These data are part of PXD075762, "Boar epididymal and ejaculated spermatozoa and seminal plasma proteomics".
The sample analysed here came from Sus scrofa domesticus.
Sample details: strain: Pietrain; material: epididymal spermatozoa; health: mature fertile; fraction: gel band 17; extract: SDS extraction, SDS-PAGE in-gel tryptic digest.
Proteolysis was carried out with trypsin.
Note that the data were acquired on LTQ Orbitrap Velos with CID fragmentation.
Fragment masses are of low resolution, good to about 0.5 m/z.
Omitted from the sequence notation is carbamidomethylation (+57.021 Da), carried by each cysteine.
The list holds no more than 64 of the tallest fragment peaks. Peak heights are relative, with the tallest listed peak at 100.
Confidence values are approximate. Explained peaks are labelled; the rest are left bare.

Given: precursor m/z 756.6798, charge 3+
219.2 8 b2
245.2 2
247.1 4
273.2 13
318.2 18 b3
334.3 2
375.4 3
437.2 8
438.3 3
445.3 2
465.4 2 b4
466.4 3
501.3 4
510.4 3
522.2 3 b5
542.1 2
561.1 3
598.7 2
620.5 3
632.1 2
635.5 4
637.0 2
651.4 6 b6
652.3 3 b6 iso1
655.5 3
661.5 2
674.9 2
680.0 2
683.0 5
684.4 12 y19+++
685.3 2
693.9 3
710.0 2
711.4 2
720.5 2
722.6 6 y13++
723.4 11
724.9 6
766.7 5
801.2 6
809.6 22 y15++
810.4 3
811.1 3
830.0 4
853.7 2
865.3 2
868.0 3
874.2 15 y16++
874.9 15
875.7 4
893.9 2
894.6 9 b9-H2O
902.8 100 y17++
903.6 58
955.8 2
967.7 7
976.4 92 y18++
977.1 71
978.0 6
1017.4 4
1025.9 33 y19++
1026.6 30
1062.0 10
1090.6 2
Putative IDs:
#1 FAVFGESSSSGTEMNNKNFSK	0.90
Modifications: none
Calculated mass: 2267.0165 Da
Intensity explained: 48%
Cleavages seen: 6 of 20
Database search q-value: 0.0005
Source protein: Tubulin polymerization promoting protein family member 2 (TPPP2, A0A8D0QLY7)
Location: 12-32
Precursor neutral mass: 2267.018 Da
Stretches of unproven order: F1-A2, S9-K21